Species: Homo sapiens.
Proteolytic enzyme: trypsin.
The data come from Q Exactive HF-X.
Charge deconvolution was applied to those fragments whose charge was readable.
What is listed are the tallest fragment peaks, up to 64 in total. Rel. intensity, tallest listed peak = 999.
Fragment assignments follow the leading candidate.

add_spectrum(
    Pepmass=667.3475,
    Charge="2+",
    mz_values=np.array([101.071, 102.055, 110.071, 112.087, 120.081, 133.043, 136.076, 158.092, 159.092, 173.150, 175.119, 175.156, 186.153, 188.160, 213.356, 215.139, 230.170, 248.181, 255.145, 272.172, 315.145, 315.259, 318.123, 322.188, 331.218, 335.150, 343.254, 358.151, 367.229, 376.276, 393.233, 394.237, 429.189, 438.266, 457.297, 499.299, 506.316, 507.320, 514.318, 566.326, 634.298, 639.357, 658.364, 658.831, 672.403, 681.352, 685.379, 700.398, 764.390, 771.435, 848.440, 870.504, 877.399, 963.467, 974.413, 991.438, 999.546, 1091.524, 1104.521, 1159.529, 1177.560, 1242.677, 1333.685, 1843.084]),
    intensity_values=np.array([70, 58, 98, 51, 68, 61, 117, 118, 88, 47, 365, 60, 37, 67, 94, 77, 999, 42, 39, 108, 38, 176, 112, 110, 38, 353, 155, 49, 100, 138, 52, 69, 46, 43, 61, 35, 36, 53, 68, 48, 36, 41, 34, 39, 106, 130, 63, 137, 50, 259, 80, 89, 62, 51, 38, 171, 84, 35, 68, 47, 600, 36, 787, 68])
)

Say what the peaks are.
175.119,y1
335.150,y2
634.298,y5
877.399,y7
991.438,y8
343.254,b1
457.297,b2
514.318,b3
700.398,b4
771.435,b5
870.504,b6
999.546,b7
158.092,y1-17
318.123,y2-17
974.413,y8-17
315.259,a1
672.403,a4
658.831,p-17^2+
1333.685,p
315.145,internal GWA
358.151,internal NGW
429.189,internal NGWA
102.055,imm(E)
112.087,imm(R-17)
133.043,imm(C(cam))
159.092,imm(W)
230.170,whole tag

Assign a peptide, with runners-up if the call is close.
1) [+229.1629]-INGWAVEC[+57.0215]R, probability 99%